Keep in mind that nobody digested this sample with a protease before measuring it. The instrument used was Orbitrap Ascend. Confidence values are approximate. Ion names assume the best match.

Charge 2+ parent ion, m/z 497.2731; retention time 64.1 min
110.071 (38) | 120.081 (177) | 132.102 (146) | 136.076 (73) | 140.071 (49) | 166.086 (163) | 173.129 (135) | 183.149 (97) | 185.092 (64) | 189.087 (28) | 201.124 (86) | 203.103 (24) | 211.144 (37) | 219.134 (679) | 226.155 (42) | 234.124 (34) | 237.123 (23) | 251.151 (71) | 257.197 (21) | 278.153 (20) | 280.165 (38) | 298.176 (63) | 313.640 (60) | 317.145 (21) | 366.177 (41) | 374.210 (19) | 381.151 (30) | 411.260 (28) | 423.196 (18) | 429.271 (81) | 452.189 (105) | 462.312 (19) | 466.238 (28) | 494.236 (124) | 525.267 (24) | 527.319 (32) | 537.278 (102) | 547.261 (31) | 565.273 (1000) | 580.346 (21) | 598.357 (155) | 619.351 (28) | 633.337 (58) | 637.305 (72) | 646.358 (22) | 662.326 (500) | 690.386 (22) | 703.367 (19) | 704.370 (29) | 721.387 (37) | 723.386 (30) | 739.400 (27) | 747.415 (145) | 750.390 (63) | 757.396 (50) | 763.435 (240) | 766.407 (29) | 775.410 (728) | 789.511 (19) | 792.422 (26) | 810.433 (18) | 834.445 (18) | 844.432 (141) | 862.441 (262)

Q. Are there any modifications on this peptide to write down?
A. No, there is none to report.

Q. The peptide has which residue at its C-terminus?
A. Leucine or isoleucine (L/I)

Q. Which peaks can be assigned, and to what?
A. 132.10: y1 | 219.13: y2 | 429.27: y4 | 251.15: b2 | 366.18: b3 | 423.20: b4 | 494.24: b5 | 565.27: b6 | 662.33: b7 | 775.41: b8 | 862.44: b9 | 201.12: y2-H2O | 411.26: y4-H2O | 547.26: b6-H2O | 757.40: b8-H2O | 844.43: b9-H2O | 466.24: a5 | 537.28: a6 | 747.42: a8 | 834.45: a9 | 183.15: PI-CO internal | 211.14: PI internal | 280.17: PIS-H2O internal | 298.18: PIS internal | 381.15: HDGA internal | 110.07: imm H

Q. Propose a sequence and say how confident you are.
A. IHDGAAPISL - 99%

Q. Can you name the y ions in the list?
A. y1, y2 and y4.

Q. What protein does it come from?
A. Basement membrane-specific heparan sulfate proteoglycan core protein (HSPG2, P98160), residues 3045 to 3054.

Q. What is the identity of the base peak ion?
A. At m/z 565.273 the ion is b6, which denotes the first 6 residues (IHDGAA), charge 1+.